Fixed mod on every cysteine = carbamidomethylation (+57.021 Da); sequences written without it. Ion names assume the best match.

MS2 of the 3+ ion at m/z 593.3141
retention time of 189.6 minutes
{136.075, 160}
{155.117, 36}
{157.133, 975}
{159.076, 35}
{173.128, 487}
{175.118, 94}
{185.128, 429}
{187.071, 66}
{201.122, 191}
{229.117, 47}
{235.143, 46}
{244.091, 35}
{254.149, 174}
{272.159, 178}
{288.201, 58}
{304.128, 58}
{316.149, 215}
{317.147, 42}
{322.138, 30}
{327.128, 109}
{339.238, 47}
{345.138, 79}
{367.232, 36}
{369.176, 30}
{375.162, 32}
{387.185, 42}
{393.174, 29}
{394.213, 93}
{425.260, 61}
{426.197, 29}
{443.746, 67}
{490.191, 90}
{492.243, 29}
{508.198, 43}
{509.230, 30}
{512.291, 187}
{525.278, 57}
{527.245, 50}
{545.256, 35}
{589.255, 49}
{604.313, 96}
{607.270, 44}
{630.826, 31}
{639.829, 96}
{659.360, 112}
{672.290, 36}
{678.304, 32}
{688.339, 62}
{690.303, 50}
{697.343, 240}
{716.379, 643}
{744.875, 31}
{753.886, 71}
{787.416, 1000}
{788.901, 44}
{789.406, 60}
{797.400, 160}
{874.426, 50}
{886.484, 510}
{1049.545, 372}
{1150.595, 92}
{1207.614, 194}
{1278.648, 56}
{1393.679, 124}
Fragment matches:
m/z 136.075: immonium Y
m/z 157.133: a2
m/z 159.076: int GT
m/z 173.128: int LS-CO
m/z 175.118: y1
m/z 185.128: b2
m/z 187.071: int DA
m/z 201.122: int LS
m/z 229.117: int ID
m/z 244.091: int DAG
m/z 254.149: b3-H2O
m/z 272.159: b3
m/z 288.201: y2
m/z 304.128: int GTY-H2O
m/z 316.149: int SID
m/z 322.138: int GTY
m/z 345.138: int DAGT
m/z 367.232: b4-H2O
m/z 387.185: int SIDA
m/z 393.174: int AGTY
m/z 394.213: y7(2+)
m/z 425.260: y3
m/z 443.746: y8(2+)
m/z 512.291: y4
m/z 525.278: y9(2+)
m/z 604.313: y11(2+)
m/z 630.826: y12-H2O(2+)
m/z 639.829: y12(2+)
m/z 659.360: y5
m/z 688.339: y13-H2O(2+)
m/z 697.343: y13(2+)
m/z 716.379: y6
m/z 744.875: y14-H2O(2+)
m/z 753.886: y14(2+)
m/z 787.416: y7
m/z 797.400: y15(2+)
m/z 874.426: b9-H2O
m/z 886.484: y8
m/z 1049.545: y9
m/z 1150.595: y10
m/z 1207.614: y11
m/z 1278.648: y12
m/z 1393.679: y13
Candidate peptides:
- ALSIDAGTYVAGFSHLR [0.99]
Molecular formula: C80H124N22O24
Calculated mass: 1776.9159 Da
Error: +2.6 ppm
Bonds covered: 15 of 16
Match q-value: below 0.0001

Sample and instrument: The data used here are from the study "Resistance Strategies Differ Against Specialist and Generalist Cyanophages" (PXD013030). Conditions of this sample: organism: Synechococcus; treatment: cyanophage infection. Proteins were cut into peptides with trypsin. Precursors were fragmented using HCD; instrument: Q Exactive.